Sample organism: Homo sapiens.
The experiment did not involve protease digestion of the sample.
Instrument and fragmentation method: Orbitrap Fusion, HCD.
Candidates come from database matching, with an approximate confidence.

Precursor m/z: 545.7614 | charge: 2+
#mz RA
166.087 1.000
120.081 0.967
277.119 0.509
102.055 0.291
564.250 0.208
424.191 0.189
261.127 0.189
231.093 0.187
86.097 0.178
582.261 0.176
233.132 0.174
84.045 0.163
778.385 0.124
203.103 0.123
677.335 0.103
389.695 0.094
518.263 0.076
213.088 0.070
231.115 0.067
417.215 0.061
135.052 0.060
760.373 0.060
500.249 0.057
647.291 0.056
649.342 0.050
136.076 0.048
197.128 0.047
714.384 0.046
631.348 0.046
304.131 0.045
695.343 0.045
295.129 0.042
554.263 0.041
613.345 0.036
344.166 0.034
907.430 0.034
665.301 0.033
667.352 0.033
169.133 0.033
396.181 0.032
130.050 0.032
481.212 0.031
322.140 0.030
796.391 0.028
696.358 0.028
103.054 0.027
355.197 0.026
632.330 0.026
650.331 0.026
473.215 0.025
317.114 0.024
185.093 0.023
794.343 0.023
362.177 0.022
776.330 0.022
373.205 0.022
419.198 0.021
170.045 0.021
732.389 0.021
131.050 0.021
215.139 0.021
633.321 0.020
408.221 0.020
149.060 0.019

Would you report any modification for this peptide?
Yes, namely oxidation on M1.

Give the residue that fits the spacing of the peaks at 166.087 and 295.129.
A residue mass of 129.043, that of glutamate (E), matches the observed gap of 129.042.

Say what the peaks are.
166.087 (y(1) +F), 295.129 (y(2) +E), 396.181 (y(3) +T), 261.127 (b(2) +M[Oxidation]L), 424.191 (b(3) +Y), 481.212 (b(4) +G), 582.261 (b(5) +T), 695.343 (b(6) +I), 796.391 (b(7) +T), 277.119 (y(2)-H2O), 197.128 (b(2)-CH4SO), 417.215 (b(4)-CH4SO), 518.263 (b(5)-CH4SO), 564.250 (b(5)-H2O), 631.348 (b(6)-CH4SO), 677.335 (b(6)-H2O), 732.389 (b(7)-CH4SO), 778.385 (b(7)-H2O), 907.430 (b(8)-H2O), 233.132 (a(2)), 554.263 (a(5)), 667.352 (a(6)), 215.139 (int. TI), 304.131 (int. YGT-H2O), 322.140 (int. YGT), 84.045 (E-H2O immonium), 86.097 (L/I immonium), 102.055 (E immonium), 120.081 (F immonium), 136.076 (Y immonium)

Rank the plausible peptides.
{"M[Oxidation]LYGTITEF": "99%"}

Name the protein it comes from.
MOB kinase activator 1A (MOB1A, Q9H8S9), residues 70 to 78.

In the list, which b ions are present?
b2, b3, b4, b5, b6 and b7.

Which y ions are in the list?
y1, y2 and y3.